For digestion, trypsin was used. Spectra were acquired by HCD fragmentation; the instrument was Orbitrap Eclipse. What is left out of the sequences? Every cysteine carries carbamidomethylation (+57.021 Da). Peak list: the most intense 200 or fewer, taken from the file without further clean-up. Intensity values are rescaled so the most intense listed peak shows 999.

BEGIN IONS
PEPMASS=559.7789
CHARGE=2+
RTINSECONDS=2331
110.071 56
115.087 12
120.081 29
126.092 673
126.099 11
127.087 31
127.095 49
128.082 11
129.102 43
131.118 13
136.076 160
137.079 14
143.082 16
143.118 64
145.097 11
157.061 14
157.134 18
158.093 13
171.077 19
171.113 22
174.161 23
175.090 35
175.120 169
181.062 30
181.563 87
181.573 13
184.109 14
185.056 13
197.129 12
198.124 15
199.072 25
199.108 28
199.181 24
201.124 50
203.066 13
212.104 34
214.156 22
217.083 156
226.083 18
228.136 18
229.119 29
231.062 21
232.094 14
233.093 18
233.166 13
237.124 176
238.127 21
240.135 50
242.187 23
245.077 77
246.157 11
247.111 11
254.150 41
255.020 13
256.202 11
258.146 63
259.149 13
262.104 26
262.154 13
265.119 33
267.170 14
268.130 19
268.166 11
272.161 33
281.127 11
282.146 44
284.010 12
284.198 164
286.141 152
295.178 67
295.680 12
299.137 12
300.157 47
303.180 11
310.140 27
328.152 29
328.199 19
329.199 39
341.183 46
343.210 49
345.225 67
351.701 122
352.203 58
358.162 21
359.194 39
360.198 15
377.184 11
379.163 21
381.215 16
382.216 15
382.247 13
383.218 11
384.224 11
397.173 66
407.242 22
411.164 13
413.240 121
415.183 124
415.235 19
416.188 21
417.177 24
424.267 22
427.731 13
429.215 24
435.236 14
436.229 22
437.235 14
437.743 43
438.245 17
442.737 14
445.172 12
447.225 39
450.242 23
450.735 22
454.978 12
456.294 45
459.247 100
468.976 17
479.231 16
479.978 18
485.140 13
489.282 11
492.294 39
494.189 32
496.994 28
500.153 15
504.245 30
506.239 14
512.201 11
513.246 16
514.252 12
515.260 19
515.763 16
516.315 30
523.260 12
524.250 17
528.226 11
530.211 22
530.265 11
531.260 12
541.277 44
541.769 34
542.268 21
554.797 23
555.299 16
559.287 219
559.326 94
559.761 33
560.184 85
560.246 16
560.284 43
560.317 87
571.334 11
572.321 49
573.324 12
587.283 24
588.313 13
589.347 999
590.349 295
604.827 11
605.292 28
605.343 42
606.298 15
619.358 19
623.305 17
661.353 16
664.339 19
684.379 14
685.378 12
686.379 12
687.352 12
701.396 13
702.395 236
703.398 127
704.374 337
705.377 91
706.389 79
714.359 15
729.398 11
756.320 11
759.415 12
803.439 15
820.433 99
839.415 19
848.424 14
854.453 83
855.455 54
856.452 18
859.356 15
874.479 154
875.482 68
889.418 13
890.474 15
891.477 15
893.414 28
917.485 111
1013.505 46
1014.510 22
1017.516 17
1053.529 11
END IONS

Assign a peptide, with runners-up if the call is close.
DEK(ac)DPFK(ac)R
Certainty: probable

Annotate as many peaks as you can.
589.347 = y4, 126.092 = K(ac)-NH3 immonium, 704.374 = y5, 590.349 = y4 iso1, 175.120 = y1, 217.083 = a2, 874.479 = y6, 415.183 = b3, 705.377 = y5 iso1, 245.077 = b2, 875.482 = y6 iso1, 295.178 = y4(2+), 345.225 = y2, 397.173 = b3-H2O, 143.118 = K(ac) immonium, 127.095 = K(ac)-NH3 immonium iso1, 572.321 = y4-NH3, 437.743 = y6(2+), 492.294 = y3, 120.081 = F immonium, 530.211 = b4, 416.188 = b3 iso1, 415.235 = int(PFK(ac)), 328.199 = y2-NH3, 438.245 = y6(2+) iso1, 158.093 = y1-NH3, 295.680 = y4(2+) iso1, 573.324 = y4-NH3 iso1, 687.352 = y5-NH3, 512.201 = b4-H2O, 756.320 = b6-H2O, 571.334 = y4-H2O, 530.265 = int(K(ac)DPF)

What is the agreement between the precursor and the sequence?
Calc. m/z 559.7775, error +2.6 ppm.